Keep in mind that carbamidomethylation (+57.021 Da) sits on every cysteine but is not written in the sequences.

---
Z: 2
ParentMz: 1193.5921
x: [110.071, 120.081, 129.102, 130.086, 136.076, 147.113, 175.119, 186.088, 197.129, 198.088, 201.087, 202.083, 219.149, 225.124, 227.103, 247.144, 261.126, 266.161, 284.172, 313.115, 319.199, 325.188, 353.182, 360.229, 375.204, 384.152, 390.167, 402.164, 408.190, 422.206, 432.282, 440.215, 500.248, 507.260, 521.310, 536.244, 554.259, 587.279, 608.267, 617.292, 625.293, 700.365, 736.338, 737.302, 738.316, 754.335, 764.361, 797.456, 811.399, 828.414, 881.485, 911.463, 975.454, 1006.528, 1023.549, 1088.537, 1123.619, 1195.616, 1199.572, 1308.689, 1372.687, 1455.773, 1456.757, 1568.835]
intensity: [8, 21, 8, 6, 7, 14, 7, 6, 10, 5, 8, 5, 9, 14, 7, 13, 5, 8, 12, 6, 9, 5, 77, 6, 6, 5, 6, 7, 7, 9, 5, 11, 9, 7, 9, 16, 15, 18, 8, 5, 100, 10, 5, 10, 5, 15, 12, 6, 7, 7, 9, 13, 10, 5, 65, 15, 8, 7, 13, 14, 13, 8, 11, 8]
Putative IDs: {"[Gln->pyro-Glu]-QIQSNAELFNAVLM[Oxidation]QLSSEHK": "secure, 99%"}
Modified residues: cyclisation to pyroglutamate on the N-terminus and oxidation on M14; Chemical formula: C103H164N28O35S; Share of listed intensity explained: 69%; Bonds covered: 16 of 20; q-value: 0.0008; Protein: Importin-5 (LOC118262844, A0A2H1V8C6); Taxon: Spodoptera frugiperda; Precursor neutral mass: 2385.170 Da
Peak identities: 110.07 immonium H | 120.08 immonium F | 129.10 y1-18 | 130.09 y1-17 | 147.11 y1 | 186.09 internal-NA | 197.13 a2 | 201.09 internal-AE | 202.08 internal-SN | 225.12 b2 | 261.13 internal-LM[Oxidation] | 266.16 y2-18 | 284.17 y2 | 325.19 a3 | 353.18 b3 | 375.20 internal-LFN | 402.16 internal-SNAE | 422.21 b4-18 | 440.22 b4 | 500.25 y4 | 536.24 b5-18 | 554.26 b5 | 587.28 y5 | 608.27 b6-17 | 625.29 b6 | 700.37 y6 | 737.30 b7-17 | 754.34 b7 | 811.40 y7-17 | 828.41 y7 | 911.46 y8-64 | 975.45 y8 | 1088.54 y9 | 1123.62 y10-64 | 1199.57 b11 | 1308.69 y12-64 | 1372.69 y12 | 1568.84 y14-64

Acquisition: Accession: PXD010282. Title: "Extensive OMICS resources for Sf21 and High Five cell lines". Species in the dataset: Spodoptera frugiperda and Trichoplusia ni. Conditions of this sample: strain: Sf21; material: cells; extract: tryptic peptides, high pH reversed-phase prefractionated; method: MaxQuant Andromeda peak list, HCD FTMS. Digest: trypsin. These are deconvoluted peaks, so an ion of higher charge, the precursor included, can appear at its 1+ m/z.